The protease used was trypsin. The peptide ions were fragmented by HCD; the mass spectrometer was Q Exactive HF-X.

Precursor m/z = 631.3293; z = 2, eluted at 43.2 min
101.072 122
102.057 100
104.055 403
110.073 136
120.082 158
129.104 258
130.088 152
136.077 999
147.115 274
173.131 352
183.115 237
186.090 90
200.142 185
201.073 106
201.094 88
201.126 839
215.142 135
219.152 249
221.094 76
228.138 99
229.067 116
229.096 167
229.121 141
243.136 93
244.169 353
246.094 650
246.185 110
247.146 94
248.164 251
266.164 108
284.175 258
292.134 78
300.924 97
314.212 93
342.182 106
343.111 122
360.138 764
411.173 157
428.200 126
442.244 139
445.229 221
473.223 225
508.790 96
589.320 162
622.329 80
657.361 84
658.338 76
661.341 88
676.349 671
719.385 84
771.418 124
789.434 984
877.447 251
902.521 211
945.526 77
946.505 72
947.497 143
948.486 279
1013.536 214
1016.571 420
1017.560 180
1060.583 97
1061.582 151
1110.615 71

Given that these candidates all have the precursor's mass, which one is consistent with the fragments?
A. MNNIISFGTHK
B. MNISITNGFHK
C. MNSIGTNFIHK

The peptide is MNNIISFGTHK (A). Count the b and y ions that match: 11 for A, 4 for B and 4 for C.

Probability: 99%
Annotated peaks:
y7 789.434
int(IS) 201.126
b3 360.138
y6 676.349
b2 246.094
y9 1016.571
imm. M 104.055
int(IS-CO) 173.131
y1 147.115
y1-H2O 129.104
y2 284.175
int(IS-H2O) 183.115
b4 473.223
a4 445.229
y8 902.521
int(NI-CO) 200.142
int(NN) 229.096
y5 589.320
imm. F 120.082
y1-NH3 130.088
y4 442.244
imm. H 110.073
y7-H2O 771.418
b3-NH3 343.111
b2-NH3 229.067
y2-H2O 266.164
int(NNI) 342.182
int(NI) 228.138
y9++ 508.790
int(IIS) 314.212
precursor-H2O++ 622.329
int(SFG) 292.134
y6-H2O 658.338